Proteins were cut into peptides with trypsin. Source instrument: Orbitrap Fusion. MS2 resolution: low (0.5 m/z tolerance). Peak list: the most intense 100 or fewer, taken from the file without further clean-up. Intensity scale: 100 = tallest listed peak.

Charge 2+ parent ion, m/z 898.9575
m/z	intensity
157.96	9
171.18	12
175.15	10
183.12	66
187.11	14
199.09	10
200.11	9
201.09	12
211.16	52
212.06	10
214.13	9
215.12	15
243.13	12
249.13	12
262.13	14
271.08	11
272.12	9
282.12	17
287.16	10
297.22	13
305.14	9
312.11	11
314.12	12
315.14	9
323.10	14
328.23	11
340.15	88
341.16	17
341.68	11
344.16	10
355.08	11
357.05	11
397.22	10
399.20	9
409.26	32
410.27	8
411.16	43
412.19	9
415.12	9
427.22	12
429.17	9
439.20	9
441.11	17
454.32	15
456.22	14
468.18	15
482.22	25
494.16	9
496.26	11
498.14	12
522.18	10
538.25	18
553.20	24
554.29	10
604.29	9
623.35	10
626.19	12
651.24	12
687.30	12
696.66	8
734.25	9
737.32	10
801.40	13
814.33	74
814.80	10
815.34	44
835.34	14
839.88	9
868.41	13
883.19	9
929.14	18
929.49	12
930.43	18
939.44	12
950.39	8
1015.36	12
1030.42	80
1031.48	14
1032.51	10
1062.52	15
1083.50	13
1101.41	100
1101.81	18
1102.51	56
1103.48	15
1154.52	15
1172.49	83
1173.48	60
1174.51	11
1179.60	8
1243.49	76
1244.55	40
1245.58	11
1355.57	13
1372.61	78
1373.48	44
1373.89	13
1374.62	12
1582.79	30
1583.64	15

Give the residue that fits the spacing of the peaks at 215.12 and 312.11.
The gap amounts to 96.99; the matching residue is proline (P) at residue mass 97.05.

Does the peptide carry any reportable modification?
No reportable modification.

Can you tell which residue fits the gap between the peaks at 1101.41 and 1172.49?
Between the peaks lies a gap of 71.08, matching alanine (A), for which the residue mass is 71.04.

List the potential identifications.
ITPLEAAATDYLESFR
Estimated confidence: 0.99

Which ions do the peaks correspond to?
175.15 [y1], 409.26 [y3], 538.25 [y4], 651.24 [y5], 814.33 [y6], 929.49 [y7], 1030.42 [y8], 1101.41 [y9], 1172.49 [y10], 1243.49 [y11], 1372.61 [y12], 1582.79 [y14], 215.12 [b2], 312.11 [b3], 554.29 [b5], 868.41 [b9], 305.14 [y2-17], 1154.52 [y10-18], 1355.57 [y12-17], 187.11 [a2], 397.22 [a4], 410.27 [y3 13C], 1031.48 [y8 13C], 1173.48 [y10 13C], 1244.55 [y11 13C], 1373.48 [y12 13C], 1583.64 [y14 13C]

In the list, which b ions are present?
b2, b3, b5 and b9.